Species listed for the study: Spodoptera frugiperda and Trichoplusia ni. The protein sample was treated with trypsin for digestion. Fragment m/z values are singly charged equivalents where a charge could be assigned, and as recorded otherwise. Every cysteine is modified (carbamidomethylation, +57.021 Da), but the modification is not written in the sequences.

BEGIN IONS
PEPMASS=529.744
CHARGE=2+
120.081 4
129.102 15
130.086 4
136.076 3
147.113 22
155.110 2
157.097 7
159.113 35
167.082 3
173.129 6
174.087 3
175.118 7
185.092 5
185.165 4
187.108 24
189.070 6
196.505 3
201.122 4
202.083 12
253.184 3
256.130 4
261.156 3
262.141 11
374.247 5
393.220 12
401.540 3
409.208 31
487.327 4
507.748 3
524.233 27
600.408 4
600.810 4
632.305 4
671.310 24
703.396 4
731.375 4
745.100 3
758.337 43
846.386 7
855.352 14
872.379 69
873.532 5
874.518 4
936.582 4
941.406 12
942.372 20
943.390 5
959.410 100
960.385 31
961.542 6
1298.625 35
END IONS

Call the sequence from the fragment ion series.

The precursor's neutral mass is 1057.473 Da, given m/z 529.744 and charge 2+.

Here is the y series, read from the C-terminus and starting from water plus a proton (19.018):
y1 147.113: +128.095 = K
y2 262.141: +115.028 = D
y3 409.208: +147.067 = F
y4 524.233: +115.025 = D
y5 671.310: +147.077 = F
y6 758.337: +87.027 = S
y7 872.379: +114.042 = N
y8 959.410: +87.031 = S
Difference between MH+ and the last y ion: 99.07 = V

Sequence matched: VSNSFDFDK (theoretical mass 1057.472 Da).

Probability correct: 0.99
Annotation:
120.081: F immonium
129.102: y1-H2O+
130.086: y1-NH3+
147.113: y1+
159.113: a2+
174.087: int(SN-CO)
187.108: b2+
202.083: int(SN)
262.141: y2+
409.208: y3+
524.233: y4+
671.310: y5+
758.337: y6+
855.352: y7-NH3+
872.379: y7+
941.406: y8-H2O+
959.410: y8+